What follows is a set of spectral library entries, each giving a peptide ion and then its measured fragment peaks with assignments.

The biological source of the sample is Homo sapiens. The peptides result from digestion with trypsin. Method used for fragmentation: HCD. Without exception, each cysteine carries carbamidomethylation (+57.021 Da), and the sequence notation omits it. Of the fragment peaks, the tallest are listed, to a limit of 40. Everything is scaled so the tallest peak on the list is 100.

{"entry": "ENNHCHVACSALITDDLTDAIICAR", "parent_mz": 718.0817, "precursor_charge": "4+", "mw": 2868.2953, "peakList": {"101.07": 32.0, "120.08": 24.2, "129.10": 42.8, "130.06": 19.4, "136.08": 59.8, "147.11": 18.1, "157.13": [18.8, "internal-AL-CO"], "159.09": 27.7, "175.12": [26.4, "y1"], "185.13": [18.8, "internal-AL"], "186.09": 36.2, "217.08": [27.2, "internal-TD"], "229.15": 26.2, "332.11": [27.2, "internal-TDD"], "348.19": 17.3, "389.16": [16.0, "y3-NH3"], "406.19": [39.7, "y3"], "413.20": 14.6, "445.19": [15.1, "internal-ITDD"], "519.27": [100.0, "y4"], "533.27": 29.8, "561.71": [14.5, "b9++"], "596.22": [23.8, "b10-H2O++"], "605.23": [14.5, "b10++"], "622.74": 15.7, "631.74": [70.1, "b11-H2O++"], "632.35": [53.8, "y5"], "634.31": 30.7, "640.75": [68.4, "b11++"], "697.29": [50.7, "b12++"], "703.39": [55.1, "y6"], "753.83": [15.1, "b13++"], "785.48": 35.4, "818.42": [50.6, "y7"], "820.41": 14.1, "872.51": 23.4, "919.48": 30.3, "934.44": 51.3, "1019.58": 16.4, "1120.63": 14.0}}
ID confidence: 99%